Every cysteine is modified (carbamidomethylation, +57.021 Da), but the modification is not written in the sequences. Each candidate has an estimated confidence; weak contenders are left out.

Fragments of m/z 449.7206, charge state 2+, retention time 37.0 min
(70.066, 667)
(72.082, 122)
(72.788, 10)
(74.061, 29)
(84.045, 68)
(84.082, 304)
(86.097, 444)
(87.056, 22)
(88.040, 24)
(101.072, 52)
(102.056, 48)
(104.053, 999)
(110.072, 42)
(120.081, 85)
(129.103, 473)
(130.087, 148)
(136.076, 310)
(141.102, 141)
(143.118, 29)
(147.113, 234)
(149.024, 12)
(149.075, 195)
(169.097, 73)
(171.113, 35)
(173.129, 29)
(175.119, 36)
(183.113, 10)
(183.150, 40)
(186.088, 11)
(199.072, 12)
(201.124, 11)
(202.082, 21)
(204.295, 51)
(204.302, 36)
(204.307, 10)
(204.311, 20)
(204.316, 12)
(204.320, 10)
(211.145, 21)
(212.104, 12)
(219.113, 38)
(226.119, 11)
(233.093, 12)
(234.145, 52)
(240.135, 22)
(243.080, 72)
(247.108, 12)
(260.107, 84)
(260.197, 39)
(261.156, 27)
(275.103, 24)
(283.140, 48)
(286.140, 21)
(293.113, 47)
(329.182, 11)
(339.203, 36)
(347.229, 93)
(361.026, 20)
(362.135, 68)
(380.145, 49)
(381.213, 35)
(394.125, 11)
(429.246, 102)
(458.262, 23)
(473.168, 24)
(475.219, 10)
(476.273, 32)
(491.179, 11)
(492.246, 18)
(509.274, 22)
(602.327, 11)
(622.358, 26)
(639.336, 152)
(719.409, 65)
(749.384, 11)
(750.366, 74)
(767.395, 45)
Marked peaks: 147.113 is y1 | 260.197 is y2 | 347.229 is y3 | 476.273 is y4 | 639.336 is y5 | 767.395 is y6 | 260.107 is b2 | 129.103 is y1-H2O | 130.087 is y1-NH3 | 458.262 is y4-H2O | 749.384 is y6-H2O | 750.366 is y6-NH3 | 243.080 is b2-NH3 | 173.129 is int(SI-CO) | 183.113 is int(SI-H2O) | 201.124 is int(SI) | 275.103 is int(YE-H2O) | 293.113 is int(YE) | 362.135 is int(YES-H2O) | 380.145 is int(YES) | 84.045 is immonium E-H2O | 84.082 is immonium K-NH3 | 86.097 is immonium L/I | 101.072 is immonium Q | 102.056 is immonium E | 104.053 is immonium M | 136.076 is immonium Y
Sequence: MQYESIK
Reliability: confident
Intensity explained: 62%

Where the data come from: Digestion protease: trypsin. Mass spectrometer used: Q Exactive.